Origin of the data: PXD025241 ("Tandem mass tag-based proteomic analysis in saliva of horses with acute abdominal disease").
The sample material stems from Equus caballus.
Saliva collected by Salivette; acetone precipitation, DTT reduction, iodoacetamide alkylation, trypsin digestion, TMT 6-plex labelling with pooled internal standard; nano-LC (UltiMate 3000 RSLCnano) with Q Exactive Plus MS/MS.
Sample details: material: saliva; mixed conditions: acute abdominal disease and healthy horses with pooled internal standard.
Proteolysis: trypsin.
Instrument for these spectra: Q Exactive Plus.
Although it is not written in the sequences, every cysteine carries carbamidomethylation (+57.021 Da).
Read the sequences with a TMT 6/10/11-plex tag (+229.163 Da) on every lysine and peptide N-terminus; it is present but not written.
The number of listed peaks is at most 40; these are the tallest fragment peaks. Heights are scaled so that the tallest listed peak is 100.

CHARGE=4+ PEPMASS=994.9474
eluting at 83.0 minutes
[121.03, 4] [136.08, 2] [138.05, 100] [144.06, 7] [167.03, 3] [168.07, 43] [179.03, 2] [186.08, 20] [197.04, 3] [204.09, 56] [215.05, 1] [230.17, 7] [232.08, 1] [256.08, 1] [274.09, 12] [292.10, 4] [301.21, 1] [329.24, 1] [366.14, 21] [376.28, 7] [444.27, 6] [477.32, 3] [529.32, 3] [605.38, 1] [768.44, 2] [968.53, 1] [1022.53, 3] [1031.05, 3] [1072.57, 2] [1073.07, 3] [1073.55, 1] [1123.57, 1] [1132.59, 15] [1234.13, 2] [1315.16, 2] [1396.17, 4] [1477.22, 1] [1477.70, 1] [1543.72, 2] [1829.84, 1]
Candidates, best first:
1. ALDN[Glycan:HexNAc4Hex5NeuAc1]SSLYAEYQTK via the M+2 peak: good, 90%
Chemical formula: C159[13C]8H266N24[15N]2O83
Calculated mass: 3973.7602 Da
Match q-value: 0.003
Precursor neutral mass: 3975.760 Da (M+2 peak)
Residues whose order the peaks leave open: L2-D3, N4-Y8, A9-E10
Assignments: 376.28 (y1), 477.32 (y2), 605.38 (y3), 768.44 (y4), 968.53 (y6), 301.21 (b1), 529.32 (b3), 138.05 (ox HexNAc fragment), 144.06 (ox HexNAc fragment), 168.07 (ox HexNAc-2H2O), 186.08 (ox HexNAc-H2O), 204.09 (ox HexNAc), 274.09 (ox NeuAc-H2O), 292.10 (ox NeuAc), 366.14 (ox HexHexNAc), 1031.05 (Y0++), 1132.59 (Y1++), 1234.13 (Y2++), 1315.16 (Y3++), 1396.17 (Y4++), 1477.22 (Y5++), 136.08 (immonium Y), 230.17 (intact tag)